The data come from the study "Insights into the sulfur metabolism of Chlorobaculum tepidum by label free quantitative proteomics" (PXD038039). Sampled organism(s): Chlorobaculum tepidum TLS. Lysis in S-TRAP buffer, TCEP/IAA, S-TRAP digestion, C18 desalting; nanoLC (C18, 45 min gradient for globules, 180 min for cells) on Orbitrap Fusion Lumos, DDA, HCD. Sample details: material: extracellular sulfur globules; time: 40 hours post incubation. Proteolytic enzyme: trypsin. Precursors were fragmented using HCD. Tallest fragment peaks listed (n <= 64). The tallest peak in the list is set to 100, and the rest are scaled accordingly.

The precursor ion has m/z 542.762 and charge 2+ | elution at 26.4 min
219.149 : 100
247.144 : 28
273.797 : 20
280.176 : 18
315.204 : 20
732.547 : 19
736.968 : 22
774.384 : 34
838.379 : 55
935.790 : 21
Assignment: FVASM(ox)M(ox)APAK
Reliability: low
Neutral mass: 1083.509 Da
Fragment assignments: 219.15 [a2+], 247.14 [b2+], 315.20 [y3+], 774.38 [y8-CH4SO+], 838.38 [y8+]